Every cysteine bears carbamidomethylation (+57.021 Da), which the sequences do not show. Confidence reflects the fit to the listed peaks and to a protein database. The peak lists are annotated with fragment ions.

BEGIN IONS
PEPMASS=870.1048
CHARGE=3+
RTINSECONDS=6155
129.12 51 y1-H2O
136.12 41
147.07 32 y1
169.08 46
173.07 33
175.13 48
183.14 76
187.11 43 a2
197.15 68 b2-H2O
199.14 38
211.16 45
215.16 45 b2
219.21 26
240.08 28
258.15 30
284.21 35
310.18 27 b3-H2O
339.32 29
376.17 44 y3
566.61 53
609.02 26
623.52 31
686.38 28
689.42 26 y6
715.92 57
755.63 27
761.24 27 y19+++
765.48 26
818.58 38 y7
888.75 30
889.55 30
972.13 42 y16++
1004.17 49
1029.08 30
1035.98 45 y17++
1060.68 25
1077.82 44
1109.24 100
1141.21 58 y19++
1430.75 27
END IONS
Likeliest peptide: VDIPLQDM(ox)IDRM(ox)LFAEALETQK, 90%
Modified residues: oxidation on M8 and oxidation on M12 | Elemental formula: C113H186N28O38S2 | Calculated mass: 2607.2924 Da | Matched intensity: 34% | Protein match: 3-hydroxyacyl-CoA dehydrogenase (MSMEG_5720, A0R465) | Residues: 628-649 | Organism: Mycolicibacterium smegmatis | Residues the ladder does not order: V1-D2, P4-L5, D7-A15, A17-E19, T20-Q21

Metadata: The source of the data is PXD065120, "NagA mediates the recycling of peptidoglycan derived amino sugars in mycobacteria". Sample from Mycolicibacterium smegmatis. The sample: material: whole cells; medium: Middlebrook 7H9; time: mid-exponential phase (OD600 0.8); genotype: wild type. Proteins were cut into peptides with trypsin. The data come from Orbitrap Fusion. Fragment tolerance: 0.5 m/z.